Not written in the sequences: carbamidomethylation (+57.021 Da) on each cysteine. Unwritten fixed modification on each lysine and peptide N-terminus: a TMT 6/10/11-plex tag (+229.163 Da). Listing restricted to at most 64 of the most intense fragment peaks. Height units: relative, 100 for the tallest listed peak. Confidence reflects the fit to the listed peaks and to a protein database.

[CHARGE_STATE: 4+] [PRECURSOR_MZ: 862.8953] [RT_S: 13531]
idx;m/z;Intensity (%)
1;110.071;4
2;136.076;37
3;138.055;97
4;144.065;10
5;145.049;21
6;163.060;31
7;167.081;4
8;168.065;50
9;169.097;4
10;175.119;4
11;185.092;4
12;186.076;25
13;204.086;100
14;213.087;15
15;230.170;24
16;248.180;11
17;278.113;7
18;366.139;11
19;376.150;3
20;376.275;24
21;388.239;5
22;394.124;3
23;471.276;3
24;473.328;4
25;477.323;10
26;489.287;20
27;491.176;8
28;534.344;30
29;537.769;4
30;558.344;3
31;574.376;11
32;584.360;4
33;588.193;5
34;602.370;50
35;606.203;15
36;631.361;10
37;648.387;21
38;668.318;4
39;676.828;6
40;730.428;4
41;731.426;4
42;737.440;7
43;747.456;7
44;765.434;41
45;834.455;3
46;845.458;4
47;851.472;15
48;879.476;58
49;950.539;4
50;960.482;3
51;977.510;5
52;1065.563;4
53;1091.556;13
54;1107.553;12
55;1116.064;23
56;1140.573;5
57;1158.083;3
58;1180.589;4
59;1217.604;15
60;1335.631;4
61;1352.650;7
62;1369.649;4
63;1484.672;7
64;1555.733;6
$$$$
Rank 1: GTTLYNPDYDDVN(+1216.42)GTK with an M+1 precursor (0.90)
PTMs: an N-glycan of composition HexNAc2Hex5 on N13
Elemental formula: C138[13C]8H229N23[15N]2O69
Share of listed intensity explained: 85%
Measured neutral mass: 3447.552 Da (M+1 peak)
Annotated peaks: 136.08: Y immonium, 138.06: oxonium HexNAc fragment, 144.07: oxonium HexNAc fragment, 168.07: oxonium HexNAc-2H2O, 185.09: PD-CO internal, 186.08: oxonium HexNAc-H2O, 204.09: oxonium HexNAc, 213.09: PD internal, 230.17: whole tag, 278.11: YN internal, 366.14: oxonium HexHexNAc, 376.15: PDY internal, 376.28: y1, 388.24: b2, 394.12: DYD internal, 471.28: b3-H2O, 477.32: y2, 489.29: b3, 491.18: PDYD internal, 534.34: y3, 574.38: a4, 584.36: b4-H2O, 602.37: b4, 606.20: PDYDD internal, 631.36: y4-NH3, 648.39: y4, 668.32: y10-NH3++, 676.83: y10++, 730.43: y5-NH3, 731.43: y5-NH3 M+1, 737.44: a5, 747.46: y5, 765.43: b5, 845.46: y6-NH3, 879.48: b6, 960.48: y7-NH3, 977.51: y7, 1091.56: b8, 1116.06: Y0++, 1140.57: y8, 1217.60: Y1++, 1335.63: y10-NH3, 1352.65: y10, 1369.65: b10, 1484.67: b11

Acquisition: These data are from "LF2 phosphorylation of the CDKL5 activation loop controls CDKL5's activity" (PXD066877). Sampled organism(s): Chlamydomonas reinhardtii. Recorded for this sample: method: TMT 6-plex, Q Exactive Plus. Digestion protease: trypsin. The spectra were recorded with HCD fragmentation.